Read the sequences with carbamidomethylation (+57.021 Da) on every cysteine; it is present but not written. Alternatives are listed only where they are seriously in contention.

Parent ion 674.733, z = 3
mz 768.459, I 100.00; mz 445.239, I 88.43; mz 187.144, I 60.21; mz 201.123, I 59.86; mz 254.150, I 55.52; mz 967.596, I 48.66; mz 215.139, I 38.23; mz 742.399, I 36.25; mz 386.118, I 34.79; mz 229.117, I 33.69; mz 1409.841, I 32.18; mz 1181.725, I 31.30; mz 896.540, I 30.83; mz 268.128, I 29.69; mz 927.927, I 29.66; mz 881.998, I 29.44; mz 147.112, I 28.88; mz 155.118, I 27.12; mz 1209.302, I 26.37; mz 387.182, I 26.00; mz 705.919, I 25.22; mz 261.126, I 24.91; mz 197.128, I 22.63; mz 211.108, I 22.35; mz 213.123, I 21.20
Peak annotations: 147.11 y1; 445.24 y4; 768.46 y7; 896.54 y8; 967.60 y9; 1181.73 y11; 1409.84 y13; 229.12 b2; 387.18 b4; 742.40 b7; 211.11 b2-H2O; 268.13 b3-H2O; 201.12 a2; 187.14 int TI-CO; 197.13 int TI-H2O; 215.14 int TI
Candidate: [+42.0106]-VSGTILEVTLAKPILPNSK
Chance of being right: 0.90
Modified residues: acetylation on the N-terminus; Calculated monoisotopic mass: 2021.1772 Da; Bonds covered: 10 of 18; Measured neutral mass: 2021.177 Da; Residues the ladder does not order: V1-S2, G3-T4, T9-L10, P13-L15, P16-S18

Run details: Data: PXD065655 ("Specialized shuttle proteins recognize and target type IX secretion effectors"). Origin (species): Flavobacterium johnsoniae. Experimental condition: strain: CJ1827 (streptomycin-resistant derivative of ATCC 17061); material: cell lysate; medium: Casitone Yeast Extract (CYE); extract: anti-GFP co-immunoprecipitation after DSSO cross-linking. The enzyme used for digestion was trypsin. Mass spectrometer: Q Exactive Plus. The software merged each recognised isotope cluster into one peak at charge 1.